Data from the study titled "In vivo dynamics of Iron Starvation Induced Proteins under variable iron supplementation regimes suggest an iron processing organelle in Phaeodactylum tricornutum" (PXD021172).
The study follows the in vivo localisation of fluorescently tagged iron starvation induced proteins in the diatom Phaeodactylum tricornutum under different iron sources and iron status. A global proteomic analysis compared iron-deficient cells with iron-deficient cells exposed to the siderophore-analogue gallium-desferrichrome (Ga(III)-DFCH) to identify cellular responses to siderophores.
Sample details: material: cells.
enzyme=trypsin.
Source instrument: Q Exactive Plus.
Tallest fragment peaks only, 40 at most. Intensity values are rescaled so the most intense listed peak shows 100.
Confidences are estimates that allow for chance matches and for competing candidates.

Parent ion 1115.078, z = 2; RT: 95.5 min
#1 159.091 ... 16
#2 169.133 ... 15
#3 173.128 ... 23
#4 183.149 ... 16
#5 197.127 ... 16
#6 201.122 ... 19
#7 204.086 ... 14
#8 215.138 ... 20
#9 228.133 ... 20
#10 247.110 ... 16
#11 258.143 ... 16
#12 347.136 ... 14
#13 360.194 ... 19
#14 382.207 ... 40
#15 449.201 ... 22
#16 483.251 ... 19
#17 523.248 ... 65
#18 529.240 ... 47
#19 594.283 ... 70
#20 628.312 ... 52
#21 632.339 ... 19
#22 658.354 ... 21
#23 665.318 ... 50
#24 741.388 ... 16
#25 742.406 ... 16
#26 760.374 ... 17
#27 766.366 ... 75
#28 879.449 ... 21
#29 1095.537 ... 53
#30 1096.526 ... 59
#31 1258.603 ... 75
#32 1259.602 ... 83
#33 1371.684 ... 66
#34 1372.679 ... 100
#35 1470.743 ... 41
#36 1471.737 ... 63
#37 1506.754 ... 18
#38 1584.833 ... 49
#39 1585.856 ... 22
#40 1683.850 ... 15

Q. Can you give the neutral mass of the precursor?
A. 2228.141 Da, the result of (m/z minus 1.00728) times 2.

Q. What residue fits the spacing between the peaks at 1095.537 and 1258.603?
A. It works out to 163.066, which fits tyrosine (Y) (residue mass 163.063).

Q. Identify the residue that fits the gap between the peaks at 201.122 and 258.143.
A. Observed 57.021, residue mass 57.021, matched to glycine (G).

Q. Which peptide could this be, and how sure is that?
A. TVGAAM(ox)VLVLYSEITAAFNDK 0.99

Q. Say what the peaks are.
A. 173.128 is a2; 197.127 is int(IT-H2O); 201.122 is b2; 215.138 is int(IT); 228.133 is int(VGA); 247.110 is int(M(ox)V); 258.143 is b3; 347.136 is int(GAAM(ox)); 360.194 is int(M(ox)VL); 382.207 is b5-H2O; 483.251 is b6-CH4SO; 523.248 is y4; 529.240 is b6-H2O; 594.283 is y5; 628.312 is b7-H2O; 665.318 is y6; 741.388 is b8-H2O; 766.366 is y7; 879.449 is y8; 1095.537 is y10; 1258.603 is y11; 1259.602 is y11 M+1; 1371.684 is y12; 1372.679 is y12 M+1; 1470.743 is y13; 1471.737 is y13 M+1